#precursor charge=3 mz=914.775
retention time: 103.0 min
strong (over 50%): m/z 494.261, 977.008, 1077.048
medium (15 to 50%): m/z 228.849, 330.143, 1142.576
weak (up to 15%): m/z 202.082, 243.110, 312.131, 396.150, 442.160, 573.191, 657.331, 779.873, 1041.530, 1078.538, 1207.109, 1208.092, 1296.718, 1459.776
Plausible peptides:
* AGNSEMAEPIAIRPTSETVMYPSYK	fairly confident
Intensity explained: 87%; Cleavages seen: 9 of 24; From protein: proline--tRNA ligase (pars-1, Q22620); Residues: 182-206; Organism: Caenorhabditis elegans
Assignments: 494.261 y4, 657.331 y5, 779.873 y13++, 977.008 y17++, 1041.530 y18++, 1077.048 y19++, 1142.576 y20++, 1207.109 y21++, 243.110 b3, 330.143 b4, 312.131 b4-H2O, 442.160 b5-NH3, 573.191 b6-NH3, 1208.092 b23-H2O++, 202.082 internal NS

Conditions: Sample organism: Caenorhabditis elegans. Sample conditions: material: whole animals, neuronal proteins labelled by TurboID; genotype: pan-neuronal pkc-1(A160E) gain of function; pan-neuronal TurboID; time: young adult; extract: streptavidin-enriched proteins, total peptides. The protease used was trypsin. Instrument: Q Exactive HF, HCD.